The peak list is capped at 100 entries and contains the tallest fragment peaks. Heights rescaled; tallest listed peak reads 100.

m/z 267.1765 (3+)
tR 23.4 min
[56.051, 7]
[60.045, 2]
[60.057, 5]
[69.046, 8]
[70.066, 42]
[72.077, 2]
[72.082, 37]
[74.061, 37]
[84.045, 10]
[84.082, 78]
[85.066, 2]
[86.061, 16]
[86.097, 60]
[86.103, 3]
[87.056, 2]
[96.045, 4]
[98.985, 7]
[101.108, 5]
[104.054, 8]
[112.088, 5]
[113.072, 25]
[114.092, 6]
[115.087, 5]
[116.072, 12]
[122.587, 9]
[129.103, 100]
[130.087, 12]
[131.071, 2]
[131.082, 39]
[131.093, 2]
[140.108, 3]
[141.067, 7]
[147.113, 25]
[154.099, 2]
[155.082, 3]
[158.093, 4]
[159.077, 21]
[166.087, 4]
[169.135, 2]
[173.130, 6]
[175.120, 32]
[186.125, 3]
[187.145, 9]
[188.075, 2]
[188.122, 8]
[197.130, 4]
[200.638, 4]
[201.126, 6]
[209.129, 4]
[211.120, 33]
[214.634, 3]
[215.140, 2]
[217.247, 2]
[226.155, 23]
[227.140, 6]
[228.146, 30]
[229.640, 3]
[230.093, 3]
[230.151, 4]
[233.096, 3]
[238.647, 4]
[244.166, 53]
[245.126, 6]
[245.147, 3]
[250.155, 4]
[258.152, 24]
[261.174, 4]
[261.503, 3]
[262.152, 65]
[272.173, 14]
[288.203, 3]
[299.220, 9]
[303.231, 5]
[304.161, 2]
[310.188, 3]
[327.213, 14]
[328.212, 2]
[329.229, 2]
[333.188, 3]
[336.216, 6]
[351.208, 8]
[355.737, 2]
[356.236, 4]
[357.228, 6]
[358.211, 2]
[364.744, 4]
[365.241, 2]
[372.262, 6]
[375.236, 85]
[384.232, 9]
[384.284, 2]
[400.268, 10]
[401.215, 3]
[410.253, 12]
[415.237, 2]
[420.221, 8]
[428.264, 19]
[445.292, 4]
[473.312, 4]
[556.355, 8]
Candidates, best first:
  ARVTKPK: confident, 99%
Elemental formula: C35H66N12O9 | Calculated monoisotopic mass: 798.5076 Da | Error: +0.1 ppm | Cleavages seen: 6 of 6 | Taxon: Homo sapiens | Observed mass: 798.508 Da
Peaks accounted for:
129.103 y1-H2O
84.082 imm. K-NH3
244.166 y2
70.066 imm. P
72.082 imm. V
74.061 y1^2
211.120 b2-NH3
228.146 b2
147.113 y1
226.155 y2-H2O
428.264 b4
327.213 b3
410.253 b4-H2O
130.087 y1-NH3
400.268 a4
299.220 a3
122.587 y2^2
556.355 b5
227.140 y2-NH3
357.228 RVT internal
372.262 y3
101.108 imm. K
112.088 imm. R-NH3
261.174 p-H2O^3
473.312 y4
364.744 y6^2
261.503 p-NH3^3
214.634 b4^2
310.188 b3-NH3
355.737 y6-H2O^2

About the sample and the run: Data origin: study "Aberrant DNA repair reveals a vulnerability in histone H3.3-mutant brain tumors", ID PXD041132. Source species: Homo sapiens. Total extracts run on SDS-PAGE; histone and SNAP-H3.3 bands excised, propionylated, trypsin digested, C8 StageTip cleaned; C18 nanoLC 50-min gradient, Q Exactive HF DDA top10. Experimental condition: strain: U2OS; material: cells (histone gel bands from total extract). The digestion used trypsin. The instrument was Q Exactive HF, and the fragmentation method was HCD.